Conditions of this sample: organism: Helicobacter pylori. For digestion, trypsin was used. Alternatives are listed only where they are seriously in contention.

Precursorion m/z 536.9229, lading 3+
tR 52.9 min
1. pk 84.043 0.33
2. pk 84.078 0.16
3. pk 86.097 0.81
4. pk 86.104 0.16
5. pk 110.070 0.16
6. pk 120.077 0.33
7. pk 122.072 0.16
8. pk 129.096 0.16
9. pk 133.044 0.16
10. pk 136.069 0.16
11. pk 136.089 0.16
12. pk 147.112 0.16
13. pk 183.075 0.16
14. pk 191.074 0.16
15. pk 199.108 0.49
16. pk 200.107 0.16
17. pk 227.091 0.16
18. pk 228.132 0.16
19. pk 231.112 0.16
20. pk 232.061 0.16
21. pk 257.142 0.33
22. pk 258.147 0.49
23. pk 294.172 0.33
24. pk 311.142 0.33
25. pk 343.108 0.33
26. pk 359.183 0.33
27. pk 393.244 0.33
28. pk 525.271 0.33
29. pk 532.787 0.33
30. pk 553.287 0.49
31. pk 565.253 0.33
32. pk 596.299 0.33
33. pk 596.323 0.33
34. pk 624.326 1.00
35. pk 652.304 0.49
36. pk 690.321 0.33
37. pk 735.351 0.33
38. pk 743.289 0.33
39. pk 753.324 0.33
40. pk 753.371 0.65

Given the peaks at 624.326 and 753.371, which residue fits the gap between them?
It works out to 129.045, which fits glutamate (E) (residue mass 129.043).

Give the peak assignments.
y1 +K 147.112, y3 +VF 393.244, y4 +C[Carbamidomethyl] 553.287, y5 +A 624.326, y6 +E 753.371, b6 743.289, y6-H2O 735.351, b5-H2O 565.253, a2 199.108, immonium L/I 86.097, immonium C(cam) 133.044

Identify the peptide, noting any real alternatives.
EPLNEC[Carbamidomethyl]IEAC[Carbamidomethyl]VFK (confidence 0.99)